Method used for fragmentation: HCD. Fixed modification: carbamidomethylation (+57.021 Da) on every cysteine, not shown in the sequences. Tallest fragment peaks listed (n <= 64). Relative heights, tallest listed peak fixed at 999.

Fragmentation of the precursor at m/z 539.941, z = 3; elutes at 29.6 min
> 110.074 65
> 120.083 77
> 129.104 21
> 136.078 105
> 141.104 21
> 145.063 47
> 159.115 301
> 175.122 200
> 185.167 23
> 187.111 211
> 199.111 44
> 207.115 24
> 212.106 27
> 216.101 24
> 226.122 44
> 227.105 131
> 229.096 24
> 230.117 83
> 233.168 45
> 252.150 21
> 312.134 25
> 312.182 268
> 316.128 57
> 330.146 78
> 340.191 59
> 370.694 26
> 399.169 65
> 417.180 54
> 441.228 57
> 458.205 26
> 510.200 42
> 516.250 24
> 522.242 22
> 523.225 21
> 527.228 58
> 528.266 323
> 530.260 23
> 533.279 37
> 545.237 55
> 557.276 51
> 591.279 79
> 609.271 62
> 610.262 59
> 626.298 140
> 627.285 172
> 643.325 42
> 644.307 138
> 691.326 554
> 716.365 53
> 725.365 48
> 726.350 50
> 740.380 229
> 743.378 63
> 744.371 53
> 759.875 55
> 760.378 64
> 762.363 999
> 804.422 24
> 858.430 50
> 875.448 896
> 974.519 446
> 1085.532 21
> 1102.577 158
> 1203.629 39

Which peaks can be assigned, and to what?
110.074 = imm. H; 136.078 = imm. Y; 145.063 = int(SG); 159.115 = a2; 175.122 = y1; 187.111 = b2; 212.106 = int(TQ-H2O); 216.101 = int(NT); 226.122 = b3-H2O; 229.096 = int(GGN); 230.117 = int(TQ); 312.182 = y2; 316.128 = int(SGGN); 330.146 = int(GGNT); 441.228 = y3; 516.250 = b6; 626.298 = b7-H2O; 627.285 = b7-NH3; 644.307 = b7; 691.326 = y5; 716.365 = y13++; 725.365 = b8-H2O; 726.350 = b8-NH3; 743.378 = b8; 759.875 = y14++; 760.378 = y14++ iso1; 762.363 = y6; 858.430 = y7-NH3; 875.448 = y7; 974.519 = y8; 1102.577 = y9; 1203.629 = y10

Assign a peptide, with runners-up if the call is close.
VSGGNTQVIAYSEHR
Match confidence: 0.99

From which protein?
tRNA N6-adenosine threonylcarbamoyltransferase (OSGEP, Q9NPF4), residues 131 to 145.

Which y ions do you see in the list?
y1, y2, y3, y5, y6, y7, y8, y9, y10, y13 and y14.

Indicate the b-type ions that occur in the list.
b2, b6, b7 and b8.